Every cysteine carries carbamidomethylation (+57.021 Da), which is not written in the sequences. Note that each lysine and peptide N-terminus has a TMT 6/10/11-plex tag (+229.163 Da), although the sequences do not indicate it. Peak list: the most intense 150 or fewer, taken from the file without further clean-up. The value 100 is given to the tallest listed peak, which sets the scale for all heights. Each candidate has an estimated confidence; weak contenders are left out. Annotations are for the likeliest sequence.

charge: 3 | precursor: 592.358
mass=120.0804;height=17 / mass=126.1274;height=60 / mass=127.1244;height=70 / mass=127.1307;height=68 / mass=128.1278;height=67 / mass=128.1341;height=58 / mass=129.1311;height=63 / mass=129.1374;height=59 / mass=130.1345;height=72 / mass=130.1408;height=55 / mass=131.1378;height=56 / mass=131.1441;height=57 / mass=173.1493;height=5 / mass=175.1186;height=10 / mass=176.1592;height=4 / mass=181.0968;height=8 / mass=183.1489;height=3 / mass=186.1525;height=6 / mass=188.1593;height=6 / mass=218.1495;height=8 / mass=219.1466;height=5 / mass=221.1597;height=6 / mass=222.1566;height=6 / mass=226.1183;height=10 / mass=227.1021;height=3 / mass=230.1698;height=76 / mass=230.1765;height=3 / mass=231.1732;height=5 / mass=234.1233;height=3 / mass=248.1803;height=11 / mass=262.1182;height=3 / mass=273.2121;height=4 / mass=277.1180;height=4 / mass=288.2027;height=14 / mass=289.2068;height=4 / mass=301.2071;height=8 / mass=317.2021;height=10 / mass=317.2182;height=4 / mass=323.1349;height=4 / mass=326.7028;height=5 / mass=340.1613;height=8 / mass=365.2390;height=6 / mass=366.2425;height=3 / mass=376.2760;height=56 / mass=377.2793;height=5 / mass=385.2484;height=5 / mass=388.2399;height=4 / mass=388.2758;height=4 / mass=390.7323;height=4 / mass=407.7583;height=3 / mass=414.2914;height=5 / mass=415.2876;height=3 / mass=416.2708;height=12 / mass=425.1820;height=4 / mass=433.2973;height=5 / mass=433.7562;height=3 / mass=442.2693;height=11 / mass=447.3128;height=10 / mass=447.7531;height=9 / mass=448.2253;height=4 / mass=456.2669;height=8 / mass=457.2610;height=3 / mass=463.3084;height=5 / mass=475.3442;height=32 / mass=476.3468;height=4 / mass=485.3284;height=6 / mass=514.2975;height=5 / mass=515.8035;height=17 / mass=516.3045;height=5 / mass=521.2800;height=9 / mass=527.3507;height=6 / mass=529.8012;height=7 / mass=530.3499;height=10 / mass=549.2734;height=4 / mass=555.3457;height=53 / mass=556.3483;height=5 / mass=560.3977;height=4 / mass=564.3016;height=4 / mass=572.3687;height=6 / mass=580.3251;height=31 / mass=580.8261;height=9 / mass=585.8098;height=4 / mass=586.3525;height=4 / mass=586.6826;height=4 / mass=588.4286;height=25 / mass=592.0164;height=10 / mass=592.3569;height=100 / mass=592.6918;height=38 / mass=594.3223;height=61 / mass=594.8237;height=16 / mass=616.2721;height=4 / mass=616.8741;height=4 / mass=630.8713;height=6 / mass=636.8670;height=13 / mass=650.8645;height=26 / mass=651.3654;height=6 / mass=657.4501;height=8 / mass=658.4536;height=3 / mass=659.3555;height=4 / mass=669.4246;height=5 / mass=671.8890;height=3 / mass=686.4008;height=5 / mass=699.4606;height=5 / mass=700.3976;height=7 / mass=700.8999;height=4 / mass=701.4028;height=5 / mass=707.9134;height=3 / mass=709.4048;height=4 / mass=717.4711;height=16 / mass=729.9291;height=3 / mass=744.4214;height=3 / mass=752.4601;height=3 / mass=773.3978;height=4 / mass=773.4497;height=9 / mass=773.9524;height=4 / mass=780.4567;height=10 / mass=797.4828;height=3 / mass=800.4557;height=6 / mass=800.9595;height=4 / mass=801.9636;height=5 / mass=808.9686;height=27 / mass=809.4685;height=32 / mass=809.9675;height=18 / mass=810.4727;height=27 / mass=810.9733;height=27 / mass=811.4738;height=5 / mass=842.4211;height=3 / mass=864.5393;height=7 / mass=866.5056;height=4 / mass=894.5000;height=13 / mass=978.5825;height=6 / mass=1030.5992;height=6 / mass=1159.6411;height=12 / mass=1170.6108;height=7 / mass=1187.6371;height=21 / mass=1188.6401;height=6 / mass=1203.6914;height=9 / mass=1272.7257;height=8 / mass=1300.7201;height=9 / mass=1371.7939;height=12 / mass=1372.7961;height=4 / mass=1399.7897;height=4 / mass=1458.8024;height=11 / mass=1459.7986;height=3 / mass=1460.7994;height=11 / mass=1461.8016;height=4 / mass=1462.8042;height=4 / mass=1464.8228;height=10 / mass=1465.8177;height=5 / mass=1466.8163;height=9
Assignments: {"376.28": "y1 +K", "475.34": "y2 +V", "588.43": "y3 +L", "717.47": "y4 +E", "864.54": "y5 +F", "978.58": "y6 +N", "1203.69": "y8 +PQ", "729.93": "y10++ +VR", "317.20": "b1 +S", "416.27": "b2 +V", "572.37": "b3 +R", "669.42": "b4 +P", "797.48": "b5 +Q", "456.27": "b6++ +N", "529.80": "b7++ +F", "1187.64": "b8 +E", "594.32": "b8++", "1300.72": "b9 +L", "650.86": "b9++", "1399.79": "b10 +V", "700.40": "b10++", "699.46": "y4-H2O", "671.89": "y9-NH3++", "555.35": "b3-NH3", "326.70": "b4-NH3++", "780.46": "b5-NH3", "390.73": "b5-NH3++", "894.50": "b6-NH3", "447.75": "b6-NH3++", "1170.61": "b8-NH3", "585.81": "b8-NH3++", "388.28": "a2", "1159.64": "a8", "1272.73": "a9", "1371.79": "a10", "586.35": "precursor-H2O+++", "586.68": "precursor-NH3+++", "592.36": "precursor+++", "226.12": "internal PQ", "234.12": "internal NF-CO", "262.12": "internal NF", "277.12": "internal FE", "340.16": "internal PQN", "616.27": "internal PQNFE", "120.08": "imm(F)", "230.17": "whole tag", "126.13": "reporter ion", "127.12": "reporter ion", "127.13": "reporter ion", "128.13": "reporter ion", "128.13": "reporter ion", "129.13": "reporter ion", "129.14": "reporter ion", "130.13": "reporter ion", "130.14": "reporter ion", "131.14": "reporter ion", "131.14": "reporter ion", "231.17": "whole tag M+1", "377.28": "y1 M+1", "476.35": "y2 M+1", "556.35": "b3-NH3 M+1", "592.69": "precursor+++ M+1", "594.82": "b8++ M+1", "651.37": "b9++ M+1", "700.90": "b10++ M+1", "701.40": "b10++ M+2", "1188.64": "b8 M+1", "1372.80": "a10 M+1"}
Candidate peptides: {"SVRPQNFELVK": 0.99}
Modified residues: only the fixed ones | Intensity explained: 71% | Neutral mass: 1774.052 Da | Order taken from the database: none

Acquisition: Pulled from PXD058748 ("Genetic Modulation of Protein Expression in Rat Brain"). The sample material stems from Rattus norvegicus. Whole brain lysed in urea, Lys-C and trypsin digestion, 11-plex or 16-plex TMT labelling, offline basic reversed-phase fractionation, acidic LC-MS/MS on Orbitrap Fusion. Conditions of this sample: material: whole brain. Cleaved with trypsin. MS instrument: Orbitrap Fusion | fragmentation: HCD.